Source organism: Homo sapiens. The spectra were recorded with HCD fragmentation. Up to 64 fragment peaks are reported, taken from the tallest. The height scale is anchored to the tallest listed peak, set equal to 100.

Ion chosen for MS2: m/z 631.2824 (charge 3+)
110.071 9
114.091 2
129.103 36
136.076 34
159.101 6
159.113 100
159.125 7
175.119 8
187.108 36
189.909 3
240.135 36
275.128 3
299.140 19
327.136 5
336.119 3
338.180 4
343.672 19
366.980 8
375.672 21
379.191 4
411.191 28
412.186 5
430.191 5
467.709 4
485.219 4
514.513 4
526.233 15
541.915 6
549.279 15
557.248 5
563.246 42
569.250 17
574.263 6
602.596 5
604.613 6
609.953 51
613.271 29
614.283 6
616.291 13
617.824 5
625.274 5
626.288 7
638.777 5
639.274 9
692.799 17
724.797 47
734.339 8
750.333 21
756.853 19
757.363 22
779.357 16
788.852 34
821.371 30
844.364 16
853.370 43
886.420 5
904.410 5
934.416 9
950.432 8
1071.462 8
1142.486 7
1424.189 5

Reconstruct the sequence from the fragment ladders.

The 3+ precursor ion, m/z 631.2824, has neutral mass 1890.825 Da.

Reading from the C-terminal end, the y series starts at water plus a proton (19.018):
y1 175.119: +156.101 = R
y2 338.180: +163.061 = Y
y3 485.219: +147.039 = M(+15.99)
y4 613.271: +128.052 = Q
y5 750.333: +137.062 = H
y6 821.371: +71.038 = A
y7 950.432: +129.061 = E
Difference between MH+ and the last y ion: 941.40 = an unassigned stretch

In the b series, reading runs from the N-terminus and begins at a proton (1.007):
b2 187.108: +186.101 = possibly S + V
b ion 616.291: +429.183 = an unassigned stretch
b ion 779.357: +163.066 = Y
b ion 1071.462: +292.105 = possibly E + Y
b ion 1142.486: +71.024 = A

The complement of y 950.432 lies 163.05 from b 779.357: Y

These steps get as far as [186.101][429.183]YYEAHQM[Oxidation]YR, leaving the gaps open.

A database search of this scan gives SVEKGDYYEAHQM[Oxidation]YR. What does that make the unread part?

Gap 186.101 -> SV (186.100)
Gap 429.183 -> EKGD (429.186)
The peptide's calculated mass is 1890.821 Da.

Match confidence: very high
Annotation: 159.11: a2, 724.80: y11++, 853.37: y13++, 563.25: b10-NH3++, 187.11: b2, 136.08: Y immonium, 788.85: y12++, 821.37: y6, 613.27: y4, 411.19: y6++, 375.67: y5++, 750.33: y5, 299.14: YY-CO internal, 756.85: y12-CH4SO++, 343.67: y5-CH4SO++, 569.25: y13+++, 692.80: y11-CH4SO++, 844.36: y13-H2O++, 779.36: b7, 549.28: y4-CH4SO, 526.23: y12+++, 616.29: b6, 110.07: H immonium, 950.43: y7, 175.12: y1, 1071.46: b9, 1142.49: b10, 557.25: y8++, 327.14: YY internal, 430.19: EKGD internal, 886.42: y7-CH4SO, 625.27: parent-H2O+++, 638.78: y9++, 485.22: y3, 379.19: y6-CH4SO++, 338.18: y2, 336.12: GDY internal